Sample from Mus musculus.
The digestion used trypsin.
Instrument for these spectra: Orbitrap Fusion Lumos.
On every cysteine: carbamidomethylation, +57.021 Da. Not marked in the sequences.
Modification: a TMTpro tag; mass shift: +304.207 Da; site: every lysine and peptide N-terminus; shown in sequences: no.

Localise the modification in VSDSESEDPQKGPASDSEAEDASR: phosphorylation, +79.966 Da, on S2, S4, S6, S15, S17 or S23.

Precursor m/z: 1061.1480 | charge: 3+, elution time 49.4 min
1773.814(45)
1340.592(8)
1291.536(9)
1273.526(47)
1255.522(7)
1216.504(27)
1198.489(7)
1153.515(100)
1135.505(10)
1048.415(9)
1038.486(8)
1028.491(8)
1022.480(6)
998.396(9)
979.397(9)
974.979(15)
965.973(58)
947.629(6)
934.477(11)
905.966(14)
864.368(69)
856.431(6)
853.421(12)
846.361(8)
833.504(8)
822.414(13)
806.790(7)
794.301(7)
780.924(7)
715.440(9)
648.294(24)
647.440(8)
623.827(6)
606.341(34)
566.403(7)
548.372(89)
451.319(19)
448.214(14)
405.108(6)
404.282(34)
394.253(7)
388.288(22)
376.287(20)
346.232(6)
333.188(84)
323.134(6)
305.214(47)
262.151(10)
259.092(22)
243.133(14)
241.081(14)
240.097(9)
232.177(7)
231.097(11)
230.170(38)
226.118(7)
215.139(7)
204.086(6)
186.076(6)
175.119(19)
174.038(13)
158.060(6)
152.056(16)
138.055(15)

The modification is assigned to S15: VSDSESEDPQKGPAS(ph)DSEAEDASR. Putting the modification on S15 matches y8+ at 864.368 and y9+ at 979.397; putting it on S17 does not. There is a fit between y3+ at 333.188, y6+ at 648.294 and y8+ at 864.368 and S15, and none between y3+ at 333.188, y6+ at 648.294 and y8+ at 864.368 and S23. Checked against b11++ at 905.966, b12++ at 934.477 and b8+ at 1153.515: S15 fits, no fit for S6.

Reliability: firm, 99%
Peaks accounted for: 175.12 y1+ | 262.15 y2+ | 333.19 y3+ | 448.21 y4+ | 648.29 y6+ | 864.37 y8+ | 979.40 y9+ | 404.28 b1+ | 606.34 b3+ | 822.41 b5+ | 1038.49 b7+ | 1153.52 b8+ | 905.97 b11++ | 934.48 b12++ | 846.36 y8-H2O+ | 1048.42 y10-H3PO4+ | 1216.50 y12-H3PO4+ | 1273.53 y13-H3PO4+ | 853.42 y14-H3PO4++ | 965.97 y16-H3PO4++ | 1340.59 y23-H3PO4++ | 1135.51 b8-H2O+ | 376.29 a1+ | 1028.49 precursor-H3PO4+++ | 226.12 int PQ | 715.44 int PQKG | 305.21 intact tag